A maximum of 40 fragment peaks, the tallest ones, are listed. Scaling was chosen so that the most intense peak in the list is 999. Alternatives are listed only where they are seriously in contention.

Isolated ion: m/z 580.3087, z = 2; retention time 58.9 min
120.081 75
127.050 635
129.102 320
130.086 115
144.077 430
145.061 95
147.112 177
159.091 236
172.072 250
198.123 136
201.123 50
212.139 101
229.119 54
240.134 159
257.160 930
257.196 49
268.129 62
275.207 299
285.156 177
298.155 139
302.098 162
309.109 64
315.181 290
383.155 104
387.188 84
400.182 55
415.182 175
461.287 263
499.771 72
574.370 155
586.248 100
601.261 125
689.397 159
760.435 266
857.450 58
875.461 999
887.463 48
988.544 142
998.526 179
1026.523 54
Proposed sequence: [Carbamidomethyl]-NLDADIWKK
Match confidence: favoured
Ion assignments:
m/z 129.10: y1-H2O
m/z 130.09: y1-NH3
m/z 144.08: a1
m/z 147.11: y1
m/z 159.09: Imm-W
m/z 172.07: b1
m/z 201.12: internal LD-CO
m/z 229.12: internal LD
m/z 257.16: a2
m/z 257.20: y2-H2O
m/z 268.13: b2-NH3
m/z 275.21: y2
m/z 285.16: b2
m/z 302.10: internal DAD
m/z 315.18: internal WK
m/z 383.16: b3-NH3
m/z 400.18: b3
m/z 415.18: internal LDAD
m/z 461.29: y3
m/z 574.37: y4
m/z 586.25: b5
m/z 689.40: y5
m/z 760.44: y6
m/z 857.45: y7-H2O
m/z 875.46: y7
m/z 988.54: y8

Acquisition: enzyme=trypsin. These are HCD spectra acquired on Orbitrap Exploris 480.